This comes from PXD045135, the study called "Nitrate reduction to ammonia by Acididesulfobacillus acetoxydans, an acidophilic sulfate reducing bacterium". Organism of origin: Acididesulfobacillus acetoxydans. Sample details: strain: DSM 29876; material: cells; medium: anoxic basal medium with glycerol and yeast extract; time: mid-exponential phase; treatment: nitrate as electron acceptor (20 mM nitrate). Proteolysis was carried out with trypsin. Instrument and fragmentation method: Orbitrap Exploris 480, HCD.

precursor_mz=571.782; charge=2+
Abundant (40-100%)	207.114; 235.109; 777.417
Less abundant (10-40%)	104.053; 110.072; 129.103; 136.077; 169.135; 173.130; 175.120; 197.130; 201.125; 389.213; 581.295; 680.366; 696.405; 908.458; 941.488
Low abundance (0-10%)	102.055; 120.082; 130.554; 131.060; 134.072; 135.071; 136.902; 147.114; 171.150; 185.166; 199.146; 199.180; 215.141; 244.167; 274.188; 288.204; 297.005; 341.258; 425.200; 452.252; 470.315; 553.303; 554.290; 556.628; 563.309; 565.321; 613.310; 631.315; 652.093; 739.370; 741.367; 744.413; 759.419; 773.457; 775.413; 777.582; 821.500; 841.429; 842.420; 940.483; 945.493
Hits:
1) SFMPVEGTFK (prob. 0.99)
PTMs: none | Formula: C53H79N11O15S | Cleavages seen: 6 of 9 | Taxon: Acididesulfobacillus acetoxydans | Order taken from the database: S1-F2, G7-F9
Peak annotations: 147.11: y1 | 452.25: y4 | 581.30: y5 | 680.37: y6 | 777.42: y7 | 389.21: y7²⁺ | 908.46: y8 | 235.11: b2 | 129.10: y1-H2O | 207.11: a2 | 169.14: int. PV-CO | 197.13: int. PV | 631.32: int. PVEGTF | 102.06: imm. E | 104.05: imm. M | 120.08: imm. F